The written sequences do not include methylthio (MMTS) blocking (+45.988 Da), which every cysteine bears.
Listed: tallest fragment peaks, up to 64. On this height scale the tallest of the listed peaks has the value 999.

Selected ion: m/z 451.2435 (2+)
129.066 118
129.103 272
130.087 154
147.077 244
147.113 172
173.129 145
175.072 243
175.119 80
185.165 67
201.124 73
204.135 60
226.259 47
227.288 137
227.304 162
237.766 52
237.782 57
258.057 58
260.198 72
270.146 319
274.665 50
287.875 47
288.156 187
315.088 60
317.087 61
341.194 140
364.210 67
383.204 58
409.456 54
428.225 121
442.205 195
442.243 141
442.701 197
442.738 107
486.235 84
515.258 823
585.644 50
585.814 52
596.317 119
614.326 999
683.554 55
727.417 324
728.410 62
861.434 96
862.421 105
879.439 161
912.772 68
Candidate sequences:
1. SSIVSSHGK [fairly high]
PTMs: none | Elemental formula: C37H64N12O14 | Theoretical neutral mass: 900.4665 Da | Mass error: +6.6 ppm | Share of listed intensity explained: 64% | Cleavages seen: 7 of 8 | Precursor neutral mass: 900.472 Da
Fragment assignments: 129.103: y1-18, 130.087: y1-17, 147.077: a2, 147.113: y1, 173.129: internal SI-28, 175.072: b2, 201.124: internal SI, 204.135: y2, 270.146: b3-18, 288.156: b3, 341.194: y3, 364.210: y7^2, 428.225: y4, 515.258: y5, 596.317: y6-18, 614.326: y6, 727.417: y7

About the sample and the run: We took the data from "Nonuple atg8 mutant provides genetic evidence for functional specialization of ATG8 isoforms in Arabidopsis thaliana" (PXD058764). The specimen is from Arabidopsis thaliana. Sample details: strain: Col-0; material: seedlings, 7-day-old; extract: streptavidin pull-down of biotinylated proteins, on-bead trypsin digest. Proteins were digested with trypsin. Spectra were recorded on Orbitrap Exploris 480 using HCD fragmentation.